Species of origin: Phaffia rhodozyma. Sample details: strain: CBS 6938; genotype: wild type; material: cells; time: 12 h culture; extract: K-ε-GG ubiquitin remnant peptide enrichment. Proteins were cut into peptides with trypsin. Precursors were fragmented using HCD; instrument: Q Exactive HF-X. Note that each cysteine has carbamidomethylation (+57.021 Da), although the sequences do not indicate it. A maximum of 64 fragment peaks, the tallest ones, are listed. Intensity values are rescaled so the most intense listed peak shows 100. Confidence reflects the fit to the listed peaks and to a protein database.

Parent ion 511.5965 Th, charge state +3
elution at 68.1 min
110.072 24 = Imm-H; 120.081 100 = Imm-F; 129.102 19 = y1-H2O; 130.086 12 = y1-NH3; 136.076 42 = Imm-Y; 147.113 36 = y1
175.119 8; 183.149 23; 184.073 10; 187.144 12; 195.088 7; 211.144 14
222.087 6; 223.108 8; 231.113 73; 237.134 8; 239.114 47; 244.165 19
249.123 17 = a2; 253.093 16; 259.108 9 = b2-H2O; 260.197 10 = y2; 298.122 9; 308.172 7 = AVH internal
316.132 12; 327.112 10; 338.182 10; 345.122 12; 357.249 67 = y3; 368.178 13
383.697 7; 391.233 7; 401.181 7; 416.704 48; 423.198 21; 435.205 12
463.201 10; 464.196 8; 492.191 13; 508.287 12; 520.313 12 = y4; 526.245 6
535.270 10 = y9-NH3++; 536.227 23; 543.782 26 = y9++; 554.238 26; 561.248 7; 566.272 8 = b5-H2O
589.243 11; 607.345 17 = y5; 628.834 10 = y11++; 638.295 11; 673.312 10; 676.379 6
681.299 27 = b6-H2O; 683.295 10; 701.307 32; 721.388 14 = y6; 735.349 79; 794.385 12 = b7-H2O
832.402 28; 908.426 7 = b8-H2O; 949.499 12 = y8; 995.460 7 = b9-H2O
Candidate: EFAVHDINSYPIK (very high, 99%)
Modified residues: none | Elemental formula: C71H105N17O21 | Monoisotopic mass: 1531.7671 Da | Bonds covered: 9 of 12 | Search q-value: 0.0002 | Source protein: Heat shock protein (A0A0F7SR66) | Residues: 392-404 | Observed mass: 1531.768 Da | Residues whose order the peaks leave open: E1-F2, A3-V4, D6-I7
Probably mixed in: THPSMFPPSCFPK (3+), giving 239.114 (b2), 244.165 (y2), 391.233 (y3), 423.198 (b4), 554.238 (b5), 638.295 (y5), 701.307 (b6), 735.349 (y6), 832.402 (y7)